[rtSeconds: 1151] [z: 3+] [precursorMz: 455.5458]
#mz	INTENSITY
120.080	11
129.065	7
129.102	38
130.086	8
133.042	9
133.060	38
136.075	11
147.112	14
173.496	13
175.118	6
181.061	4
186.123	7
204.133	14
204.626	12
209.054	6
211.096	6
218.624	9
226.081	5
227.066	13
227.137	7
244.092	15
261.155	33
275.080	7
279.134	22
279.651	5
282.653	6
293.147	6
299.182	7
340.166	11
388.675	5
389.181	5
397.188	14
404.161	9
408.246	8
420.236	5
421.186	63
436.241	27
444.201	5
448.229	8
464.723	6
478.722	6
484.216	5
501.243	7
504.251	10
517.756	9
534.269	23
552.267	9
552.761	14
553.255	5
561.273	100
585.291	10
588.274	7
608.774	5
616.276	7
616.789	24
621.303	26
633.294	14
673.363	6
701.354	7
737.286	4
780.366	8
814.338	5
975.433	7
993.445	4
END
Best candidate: DQSREQSLC(cam)GGK
Confidence: secure, 99%
Mods: carbamidomethylation on C9; Chemical formula: C52H89N19O22S; Calculated monoisotopic mass: 1363.6150 Da; Share of listed intensity explained: 55%; Cleavages seen: 8 of 11; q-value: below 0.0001; Protein's organism: Mus musculus; Stretches of unproven order: D1-Q2, R4-Q6
Ion assignments: 561.273: y_10++, 421.186: y_4, 129.102: y_1-H2O, 261.155: y_3, 621.303: y_6, 616.789: y_11-NH3++, 534.269: y_5, 244.092: b_2, 147.112: y_1, 552.761: y_10-NH3++, 204.133: y_2, 227.066: b_2-NH3, 552.267: y_10-H2O++, 133.042: Imm-C(cam), 517.756: y_9++, 404.161: y_4-NH3, 130.086: y_1-NH3, 275.080: int(C(cam)GG), 501.243: int(QSRE), 186.123: y_2-H2O, 211.096: y_4++, 226.081: b_2-H2O, 814.338: b_7-NH3

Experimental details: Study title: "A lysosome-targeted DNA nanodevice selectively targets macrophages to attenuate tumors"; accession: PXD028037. The sample was obtained from Mus musculus. Peptides were generated by digestion with trypsin. Peptides were fragmented with HCD and the spectra were recorded on Orbitrap Fusion Lumos.